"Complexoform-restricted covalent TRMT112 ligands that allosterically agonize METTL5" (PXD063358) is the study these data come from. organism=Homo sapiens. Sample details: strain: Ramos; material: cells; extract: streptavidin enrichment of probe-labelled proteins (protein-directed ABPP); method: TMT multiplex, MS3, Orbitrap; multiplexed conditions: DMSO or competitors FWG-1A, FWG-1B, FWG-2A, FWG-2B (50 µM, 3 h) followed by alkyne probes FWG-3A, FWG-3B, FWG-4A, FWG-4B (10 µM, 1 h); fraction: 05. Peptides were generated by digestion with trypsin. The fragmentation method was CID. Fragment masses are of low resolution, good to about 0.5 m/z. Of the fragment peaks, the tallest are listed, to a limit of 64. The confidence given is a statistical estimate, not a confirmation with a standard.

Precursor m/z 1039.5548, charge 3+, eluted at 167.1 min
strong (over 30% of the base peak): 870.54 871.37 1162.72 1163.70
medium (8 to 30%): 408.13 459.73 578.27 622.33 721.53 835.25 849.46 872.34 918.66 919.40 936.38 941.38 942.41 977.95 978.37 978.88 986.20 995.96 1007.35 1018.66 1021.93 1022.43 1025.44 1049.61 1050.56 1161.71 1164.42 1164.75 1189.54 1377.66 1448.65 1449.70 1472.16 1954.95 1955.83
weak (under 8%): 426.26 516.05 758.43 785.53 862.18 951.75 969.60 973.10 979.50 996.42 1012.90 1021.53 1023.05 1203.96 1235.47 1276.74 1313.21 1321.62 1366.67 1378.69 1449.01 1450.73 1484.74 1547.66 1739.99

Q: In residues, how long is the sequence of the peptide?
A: 25 residues long.

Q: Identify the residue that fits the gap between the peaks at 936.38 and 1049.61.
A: The residue mass of leucine or isoleucine (L/I) is 113.08, which matches the gap of 113.23.

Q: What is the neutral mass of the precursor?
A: The expression (m/z − 1.00728) × 3 evaluates to 3115.643 Da.

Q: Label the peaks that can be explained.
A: y8 at 941.38 | y10 +M(ox)T at 1189.54 | y11 +S at 1276.74 | y12 +T at 1377.66 | y13 +A at 1448.65 | y14 +V at 1547.66 | y17 +PFY at 1954.95 | y17^2+ at 977.95 | y23^2+ at 1321.62 | b3 +(tmtpro)-GIF at 622.33 | b4 +V at 721.53 | b5 +Q at 849.46 | b6 +S at 936.38 | b7 +L at 1049.61 | b8 +I at 1162.72 | b11^2+ +PFY at 785.53 | b12^2+ +V at 835.25 | b13 +A at 1739.99 | b24^2+ at 1472.16 | y3-17 at 408.13 | b6-18 at 918.66 | y7 or b13^2+ at 870.54 | y24^3+ or b6-17 at 919.40 | y9-17 or y18-18^2+ at 1025.44 | b7 isotope at 1050.56 | b8 isotope at 1163.70 | y12 isotope at 1378.69

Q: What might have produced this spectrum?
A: (tmtpro)-GIFVQSLIPFYVATSM(ox)TAPSNFLHR (prob. 0.99)

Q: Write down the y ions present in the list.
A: y8, y10, y11, y12, y13, y14, y17 and y23.

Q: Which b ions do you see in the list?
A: b3, b4, b5, b6, b7, b8, b11, b12, b13 and b24.